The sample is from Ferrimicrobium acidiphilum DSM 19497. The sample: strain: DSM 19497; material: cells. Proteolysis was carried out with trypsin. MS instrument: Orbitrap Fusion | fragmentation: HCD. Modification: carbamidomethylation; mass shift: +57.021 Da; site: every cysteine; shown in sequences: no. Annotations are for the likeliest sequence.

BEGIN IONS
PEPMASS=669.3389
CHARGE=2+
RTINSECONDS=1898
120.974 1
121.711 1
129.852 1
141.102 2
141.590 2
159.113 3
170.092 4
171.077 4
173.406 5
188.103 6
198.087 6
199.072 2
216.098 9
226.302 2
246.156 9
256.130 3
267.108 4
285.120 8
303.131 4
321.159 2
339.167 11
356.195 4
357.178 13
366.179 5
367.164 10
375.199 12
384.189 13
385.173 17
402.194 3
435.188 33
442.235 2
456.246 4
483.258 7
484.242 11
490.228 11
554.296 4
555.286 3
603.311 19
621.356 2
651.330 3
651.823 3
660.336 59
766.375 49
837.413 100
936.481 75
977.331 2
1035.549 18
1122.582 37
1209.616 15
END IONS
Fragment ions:
mz,ion
188.103,a2
198.087,b2-H2O
199.072,b2-NH3
216.098,b2
246.156,y2
285.120,b3-H2O
303.131,b3
375.199,y3
384.189,b4-H2O
385.173,b4-NH3
402.194,b4
483.258,b5-H2O
484.242,b5-NH3
490.228,y4
554.296,b6-H2O
603.311,y5
660.336,prec-H2O++
766.375,y6
837.413,y7
936.481,y8
1035.549,y9
1122.582,y10
1209.616,y11
Sequence: QSSVVAYIDEAR [near certain, 99%]
PTMs: none
Elemental formula: C57H92N16O21
Explained intensity: 79%
Protein's organism: Ferrimicrobium acidiphilum
Stretches of unproven order: A11-R12